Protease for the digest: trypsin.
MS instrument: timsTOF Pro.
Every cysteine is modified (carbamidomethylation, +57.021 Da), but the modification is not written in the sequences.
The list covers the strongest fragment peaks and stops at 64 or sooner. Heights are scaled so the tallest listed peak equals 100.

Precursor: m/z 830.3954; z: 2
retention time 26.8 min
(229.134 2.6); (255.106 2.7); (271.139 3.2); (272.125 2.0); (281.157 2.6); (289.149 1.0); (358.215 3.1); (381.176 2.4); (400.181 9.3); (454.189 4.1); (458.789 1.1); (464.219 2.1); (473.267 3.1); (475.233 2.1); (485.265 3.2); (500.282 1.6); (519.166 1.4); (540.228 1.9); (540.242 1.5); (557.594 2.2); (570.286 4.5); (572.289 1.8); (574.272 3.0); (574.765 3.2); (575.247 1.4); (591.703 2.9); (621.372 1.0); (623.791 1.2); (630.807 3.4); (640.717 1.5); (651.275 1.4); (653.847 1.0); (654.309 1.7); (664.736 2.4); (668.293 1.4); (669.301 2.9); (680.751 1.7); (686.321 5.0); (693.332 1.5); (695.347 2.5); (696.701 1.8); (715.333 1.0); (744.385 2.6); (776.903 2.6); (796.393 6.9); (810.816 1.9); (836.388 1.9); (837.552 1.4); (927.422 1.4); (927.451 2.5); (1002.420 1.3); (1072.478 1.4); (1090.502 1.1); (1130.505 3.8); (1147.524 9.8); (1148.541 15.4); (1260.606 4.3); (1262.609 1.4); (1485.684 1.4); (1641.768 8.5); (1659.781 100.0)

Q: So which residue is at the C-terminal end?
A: R = arginine.

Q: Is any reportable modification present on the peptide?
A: No.

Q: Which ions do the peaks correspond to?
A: 540.242 y4, 668.293 y5, 796.393 y6, 927.422 y7, 464.219 y7^2+, 1090.502 y8, 1147.524 y9, 574.272 y9^2+, 1260.606 y10, 630.807 y10^2+, 272.125 b3, 400.181 b4, 570.286 b6, 1485.684 b13, 651.275 y5-NH3, 1072.478 y8-H2O, 1130.505 y9-NH3, 686.321 y11-NH3^2+, 715.333 b7-H2O, 1659.781 precursor, 475.233 internal-MKQS

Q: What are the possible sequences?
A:
  GDVQIGYMKQSYDR (near certain)

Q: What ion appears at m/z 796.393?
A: The peak at m/z 796.393 is y6: the last 6 residues (KQSYDR), charge 1+.